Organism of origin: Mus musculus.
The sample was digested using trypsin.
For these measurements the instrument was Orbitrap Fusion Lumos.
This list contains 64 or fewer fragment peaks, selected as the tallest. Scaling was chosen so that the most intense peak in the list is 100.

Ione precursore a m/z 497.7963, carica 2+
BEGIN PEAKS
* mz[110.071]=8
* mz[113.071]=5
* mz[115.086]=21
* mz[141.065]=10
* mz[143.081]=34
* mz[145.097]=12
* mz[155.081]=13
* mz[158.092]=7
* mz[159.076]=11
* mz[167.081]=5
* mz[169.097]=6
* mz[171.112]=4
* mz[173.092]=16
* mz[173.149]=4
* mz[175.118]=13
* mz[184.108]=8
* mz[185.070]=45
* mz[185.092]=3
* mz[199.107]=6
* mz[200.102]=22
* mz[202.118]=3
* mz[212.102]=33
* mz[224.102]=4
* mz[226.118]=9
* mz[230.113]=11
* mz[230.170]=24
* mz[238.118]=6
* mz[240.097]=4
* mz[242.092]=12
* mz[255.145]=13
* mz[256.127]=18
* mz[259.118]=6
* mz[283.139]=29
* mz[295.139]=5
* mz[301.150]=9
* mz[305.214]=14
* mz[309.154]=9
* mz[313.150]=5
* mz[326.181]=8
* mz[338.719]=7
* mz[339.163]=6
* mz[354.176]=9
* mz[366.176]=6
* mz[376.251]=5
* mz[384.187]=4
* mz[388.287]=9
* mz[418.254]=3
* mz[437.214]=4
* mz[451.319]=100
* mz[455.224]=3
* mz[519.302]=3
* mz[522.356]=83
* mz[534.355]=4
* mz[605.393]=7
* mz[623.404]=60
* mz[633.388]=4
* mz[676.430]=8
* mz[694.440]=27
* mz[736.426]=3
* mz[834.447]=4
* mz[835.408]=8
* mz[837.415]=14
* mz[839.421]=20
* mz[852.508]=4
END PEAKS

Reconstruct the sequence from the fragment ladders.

Precursor m/z 497.7963 at 2+ works out to 993.578 Da neutral mass.

y ladder from the C-terminus, baseline water + proton = 19.018:
y1 451.319: +432.301 = K(+304.21)
y2 522.356: +71.037 = A
y3 623.404: +101.048 = T
y4 694.440: +71.036 = A
y6 852.508: +158.068 = a gap (could be A + S, or G + T, in either order)
Step from the last y ion to MH+: 142.08 = a mass that would fit A + A

b fragments, read from the N-terminus, starting with one proton (1.007):
b2 143.081: +142.074 = a mass that would fit A + A
b3 200.102: +57.021 = G
b4 301.150: +101.048 = T

Sequence with mass gaps: (142.074 Da)GTATAK(tmtpro).

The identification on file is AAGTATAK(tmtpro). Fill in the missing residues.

142.074 Da is AA, whose residues add up to 142.074.
Peptide mass: 993.578 Da (calculated).

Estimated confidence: 99%
Assignments: 115.086 a2; 141.065 int GT-H2O; 143.081 b2; 145.097 int TA-CO; 155.081 int TA-H2O; 159.076 int GT; 173.092 int TA; 200.102 b3; 212.102 int AGT-H2O; 230.113 int AGT; 283.139 b4-H2O; 301.150 b4; 305.214 intact tag; 338.719 y4-H2O^2; 354.176 b5-H2O; 451.319 y1; 455.224 b6-H2O; 522.356 y2; 605.393 y3-H2O; 623.404 y3; 676.430 y4-H2O; 694.440 y4; 852.508 y6